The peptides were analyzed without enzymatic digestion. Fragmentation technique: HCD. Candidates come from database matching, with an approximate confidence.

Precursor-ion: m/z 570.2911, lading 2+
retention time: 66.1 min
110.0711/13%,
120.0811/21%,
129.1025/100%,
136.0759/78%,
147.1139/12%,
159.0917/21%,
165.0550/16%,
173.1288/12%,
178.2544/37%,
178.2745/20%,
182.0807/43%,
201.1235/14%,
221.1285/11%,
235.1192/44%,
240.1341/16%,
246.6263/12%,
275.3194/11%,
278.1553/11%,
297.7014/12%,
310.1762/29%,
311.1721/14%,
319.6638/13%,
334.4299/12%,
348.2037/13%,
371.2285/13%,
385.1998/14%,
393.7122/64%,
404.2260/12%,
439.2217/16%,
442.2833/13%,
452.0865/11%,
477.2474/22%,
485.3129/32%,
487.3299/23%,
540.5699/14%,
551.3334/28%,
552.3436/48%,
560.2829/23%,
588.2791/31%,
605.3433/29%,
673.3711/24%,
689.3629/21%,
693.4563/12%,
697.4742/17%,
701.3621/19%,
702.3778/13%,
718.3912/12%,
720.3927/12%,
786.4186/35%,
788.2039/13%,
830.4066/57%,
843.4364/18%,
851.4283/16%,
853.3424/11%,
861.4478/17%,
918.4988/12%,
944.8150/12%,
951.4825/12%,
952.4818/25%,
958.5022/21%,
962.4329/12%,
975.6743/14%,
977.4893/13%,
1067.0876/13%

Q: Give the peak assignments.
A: 182.08 y1 +Y, 310.18 y2 +K, 439.22 y3 +E, 689.36 y5 +HI, 786.42 y6 +P, 393.71 y6++, 588.28 b5, 701.36 b6 +I, 830.41 b7 +E, 958.50 b8 +K, 385.20 y6-NH3++, 560.28 a5, 673.37 a6, 348.20 int(LPH), 371.23 int(IEK), 477.25 int(ELPH), 605.34 int(PHIEK), 110.07 imm(H), 136.08 imm(Y)

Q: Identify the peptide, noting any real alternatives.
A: (-17.03)-QELPHIEKY, 99%

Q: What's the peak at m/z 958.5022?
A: The identity of the m/z 958.5022 peak is b8: the first 8 residues (QELPHIEK), charge 1+.

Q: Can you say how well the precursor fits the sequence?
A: The mass error is +1.6 ppm, as the calculated m/z is 570.2902.